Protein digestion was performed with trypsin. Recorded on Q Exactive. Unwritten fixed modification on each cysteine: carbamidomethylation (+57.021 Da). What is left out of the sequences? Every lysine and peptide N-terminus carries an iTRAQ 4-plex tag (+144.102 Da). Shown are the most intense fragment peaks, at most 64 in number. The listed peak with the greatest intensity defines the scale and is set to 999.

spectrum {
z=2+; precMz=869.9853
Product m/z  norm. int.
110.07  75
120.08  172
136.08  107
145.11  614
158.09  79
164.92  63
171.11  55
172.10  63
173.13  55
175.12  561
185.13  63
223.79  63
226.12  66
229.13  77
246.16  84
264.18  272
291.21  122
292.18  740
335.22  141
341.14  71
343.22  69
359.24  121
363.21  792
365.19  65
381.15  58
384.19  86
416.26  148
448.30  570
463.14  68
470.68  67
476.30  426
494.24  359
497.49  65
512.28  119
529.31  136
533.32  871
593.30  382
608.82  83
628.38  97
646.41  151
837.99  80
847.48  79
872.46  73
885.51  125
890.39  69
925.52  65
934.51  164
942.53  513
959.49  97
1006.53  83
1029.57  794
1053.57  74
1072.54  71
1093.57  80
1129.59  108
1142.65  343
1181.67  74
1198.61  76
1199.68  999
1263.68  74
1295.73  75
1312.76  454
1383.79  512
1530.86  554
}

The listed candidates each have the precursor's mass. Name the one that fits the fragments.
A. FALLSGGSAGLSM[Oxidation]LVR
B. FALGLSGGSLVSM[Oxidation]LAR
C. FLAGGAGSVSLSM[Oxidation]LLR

Selected: B, FALGLSGGSLVSM[Oxidation]LAR. Matching the b and y ions to the spectrum gives 6 for A, 14 for B and 5 for C.

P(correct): 0.99
Assigned peaks: imm(F) at 120.08, tag ion at 145.11, y1-NH3 at 158.09, LG internal at 171.11, y1 at 175.12, AL internal at 185.13, y2-NH3 at 229.13, y2 at 246.16, a1 at 264.18, b1 at 292.18, a2 at 335.22, y3 at 359.24, b2 at 363.21, a3 at 448.30, b3 at 476.30, y5-CH4SO at 529.31, b4 at 533.32, y5 at 593.30, y6-CH4SO at 628.38, b5 at 646.41, parent-CH4SO^2+ at 837.99, b8 at 847.48, y9-CH4SO at 885.51, b9 at 934.51, y10-CH4SO at 942.53, y10 at 1006.53, y11-CH4SO at 1029.57, y11 at 1093.57, y12-CH4SO at 1142.65, y13-CH4SO at 1199.68, y13 at 1263.68, y14-CH4SO at 1312.76, y15-CH4SO at 1383.79